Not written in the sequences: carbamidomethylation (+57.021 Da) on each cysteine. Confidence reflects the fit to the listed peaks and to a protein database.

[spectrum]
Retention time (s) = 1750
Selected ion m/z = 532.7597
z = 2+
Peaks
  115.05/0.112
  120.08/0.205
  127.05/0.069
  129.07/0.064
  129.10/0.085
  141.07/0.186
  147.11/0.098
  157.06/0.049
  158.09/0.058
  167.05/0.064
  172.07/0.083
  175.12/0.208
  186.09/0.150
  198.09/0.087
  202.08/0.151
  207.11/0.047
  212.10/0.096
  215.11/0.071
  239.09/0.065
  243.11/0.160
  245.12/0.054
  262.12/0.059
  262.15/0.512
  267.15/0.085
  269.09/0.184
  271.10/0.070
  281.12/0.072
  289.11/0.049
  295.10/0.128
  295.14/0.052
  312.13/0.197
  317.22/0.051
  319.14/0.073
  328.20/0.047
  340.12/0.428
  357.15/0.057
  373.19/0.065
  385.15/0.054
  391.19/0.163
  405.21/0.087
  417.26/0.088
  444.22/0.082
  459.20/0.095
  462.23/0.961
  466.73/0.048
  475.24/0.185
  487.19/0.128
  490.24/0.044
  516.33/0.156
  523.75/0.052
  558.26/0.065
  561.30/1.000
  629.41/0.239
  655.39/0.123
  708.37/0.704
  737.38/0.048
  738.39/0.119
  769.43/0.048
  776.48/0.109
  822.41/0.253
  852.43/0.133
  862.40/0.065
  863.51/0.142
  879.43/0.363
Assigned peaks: 115.05 is b2, 120.08 is Imm-F, 129.07 is int(GA), 158.09 is a3, 172.07 is int(GN), 175.12 is y1, 186.09 is b3, 215.11 is a4, 243.11 is b4, 245.12 is y2-17, 262.12 is int(NF), 262.15 is y2, 319.14 is int(GNF), 340.12 is b5-17, 357.15 is b5, 373.19 is y3-18, 391.19 is y3, 444.22 is y4-18, 462.23 is y4, 466.73 is y9-18^2, 487.19 is b6-17, 523.75 is prec-18^2, 561.30 is y5, 708.37 is y6, 822.41 is y7, 862.40 is y8-17, 879.43 is y8
Leading candidate: GGAGNFVAESR (confident, 99%)
Modified residues: none
Elemental formula: C44H69N15O16
Monoisotopic mass: 1063.5047 Da
Mass error: +0.2 ppm
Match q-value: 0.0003
Taxon: Phaffia rhodozyma
Residues the ladder does not order: none

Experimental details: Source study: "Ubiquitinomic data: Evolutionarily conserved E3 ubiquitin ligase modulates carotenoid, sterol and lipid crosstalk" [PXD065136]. Sample: Phaffia rhodozyma. Conditions of this sample: strain: CBS 6938; material: cells; time: 12 h culture; extract: K-ε-GG ubiquitin remnant peptide enrichment. Digestion protease: trypsin. Setup: Q Exactive HF-X, HCD.